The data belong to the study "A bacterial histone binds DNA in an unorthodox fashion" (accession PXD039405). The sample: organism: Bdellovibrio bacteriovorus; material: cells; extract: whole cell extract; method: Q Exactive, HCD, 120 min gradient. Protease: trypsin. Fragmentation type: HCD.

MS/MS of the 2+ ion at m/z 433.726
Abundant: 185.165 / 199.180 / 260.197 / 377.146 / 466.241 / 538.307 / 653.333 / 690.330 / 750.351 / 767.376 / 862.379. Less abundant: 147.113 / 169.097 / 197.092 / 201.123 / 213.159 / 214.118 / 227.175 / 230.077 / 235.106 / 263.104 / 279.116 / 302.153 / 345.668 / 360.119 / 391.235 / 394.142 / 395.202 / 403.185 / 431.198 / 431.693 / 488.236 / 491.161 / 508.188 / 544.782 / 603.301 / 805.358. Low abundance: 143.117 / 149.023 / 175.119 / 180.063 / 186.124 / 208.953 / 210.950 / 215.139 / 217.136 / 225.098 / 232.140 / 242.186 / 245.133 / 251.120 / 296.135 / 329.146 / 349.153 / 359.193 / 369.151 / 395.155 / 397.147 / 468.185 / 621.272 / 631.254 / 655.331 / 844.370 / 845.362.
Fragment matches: 147.113 is y1 +K, 260.197 is y2 +L, 391.235 is y3 +M, 538.307 is y4 +F, 653.333 is y5 +D, 767.376 is y6 +N, 214.118 is b2 +VN, 329.146 is b3 +D, 242.186 is y2-H2O, 750.351 is y6-NH3, 197.092 is b2-NH3, 186.124 is a2, 377.146 is NDF internal, 394.142 is DFM internal, 508.188 is NDFM internal
Sequences that fit:
  VNDFMLK | very high, 99%
Monoisotopic mass: 865.4368 Da; Share of listed intensity explained: 41%; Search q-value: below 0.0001
Probable co-eluting peptide: VLLLGDSHAYGR (3+, m/z 434.24): 175.119 is y1, 213.159 is b2, 232.140 is y2, 395.202 is y3, 466.241 is y4, 603.301 is y5, 690.330 is y6, 805.358 is y7, 862.379 is y8